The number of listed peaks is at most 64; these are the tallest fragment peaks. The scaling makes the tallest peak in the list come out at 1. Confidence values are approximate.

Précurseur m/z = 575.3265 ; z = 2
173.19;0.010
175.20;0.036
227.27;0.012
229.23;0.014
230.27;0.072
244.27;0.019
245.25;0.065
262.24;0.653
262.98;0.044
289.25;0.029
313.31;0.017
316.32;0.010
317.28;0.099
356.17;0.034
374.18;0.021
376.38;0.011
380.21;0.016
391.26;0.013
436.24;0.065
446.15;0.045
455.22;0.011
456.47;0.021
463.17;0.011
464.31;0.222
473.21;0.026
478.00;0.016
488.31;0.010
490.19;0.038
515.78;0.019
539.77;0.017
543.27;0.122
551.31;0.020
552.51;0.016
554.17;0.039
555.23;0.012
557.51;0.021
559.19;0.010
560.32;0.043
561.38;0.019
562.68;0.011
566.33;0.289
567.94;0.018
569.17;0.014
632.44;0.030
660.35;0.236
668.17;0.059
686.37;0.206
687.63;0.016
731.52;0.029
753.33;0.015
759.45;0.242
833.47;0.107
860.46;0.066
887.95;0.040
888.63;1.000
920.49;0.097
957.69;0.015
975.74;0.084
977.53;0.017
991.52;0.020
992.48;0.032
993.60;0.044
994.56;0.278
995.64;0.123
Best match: (+229.16)-SFPVVESR - 0.99
Molecular formula: C49[13C]4H85N12[15N]O15 | Theoretical neutral mass: 1148.6393 Da | Observed mass: 1148.638 Da | Residues the ladder does not order: P3-V4
Assigned peaks: 175.20 [y1], 245.25 [y2-NH3], 262.24 [y2], 289.25 [a1], 317.28 [b1], 374.18 [y3-NH3], 436.24 [a2], 446.15 [b2-H2O], 464.31 [b2], 473.21 [y4-NH3], 490.19 [y4], 543.27 [b3-H2O], 566.33 [parent-H2O²⁺], 632.44 [a4], 660.35 [b4], 686.37 [y6], 731.52 [a5], 759.45 [b5], 833.47 [y7], 860.46 [a6], 888.63 [b6], 975.74 [b7]

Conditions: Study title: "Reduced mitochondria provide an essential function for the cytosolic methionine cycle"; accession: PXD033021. In terms of species, the sample is from Paratrimastix pyriformis. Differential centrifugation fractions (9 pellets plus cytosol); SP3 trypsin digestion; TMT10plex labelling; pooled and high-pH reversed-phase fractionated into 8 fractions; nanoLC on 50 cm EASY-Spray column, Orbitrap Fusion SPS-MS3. The enzyme used for digestion was trypsin. Tandem mass spectra were obtained on Orbitrap Fusion by means of CID fragmentation. Fragment m/z values are accurate only to about 0.5.